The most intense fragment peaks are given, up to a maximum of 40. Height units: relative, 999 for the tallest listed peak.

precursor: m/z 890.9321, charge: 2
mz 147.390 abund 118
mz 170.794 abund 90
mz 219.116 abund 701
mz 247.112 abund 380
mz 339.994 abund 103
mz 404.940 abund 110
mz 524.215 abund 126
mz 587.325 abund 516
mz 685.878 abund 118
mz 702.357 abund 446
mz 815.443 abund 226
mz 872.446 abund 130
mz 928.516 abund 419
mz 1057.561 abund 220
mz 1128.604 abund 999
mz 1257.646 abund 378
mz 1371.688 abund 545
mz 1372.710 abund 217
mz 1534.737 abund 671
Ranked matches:
* M(+15.99)VYNEAELLDANINR: confident
Modified residues: oxidation on M1
Chemical formula: C75H121N21O27S
Theoretical neutral mass: 1779.8461 Da
Intensity explained: 86%
Species: Trichoplusia ni
Peak labels: a2 = 219.116 | b2 = 247.112 | b4 = 524.215 | y5 = 587.325 | y6 = 702.357 | y7 = 815.443 | y8 = 928.516 | y9 = 1057.561 | y10 = 1128.604 | y11 = 1257.646 | y12 = 1371.688 | y13 = 1534.737

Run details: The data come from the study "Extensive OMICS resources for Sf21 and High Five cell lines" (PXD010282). Species in the dataset: Spodoptera frugiperda and Trichoplusia ni. The sample: strain: High Five; material: cells; extract: tryptic peptides, high pH reversed-phase prefractionated; method: MaxQuant Andromeda peak list, HCD FTMS. The proteins were cleaved with trypsin. Note that fragments of known charge are reported as if singly charged.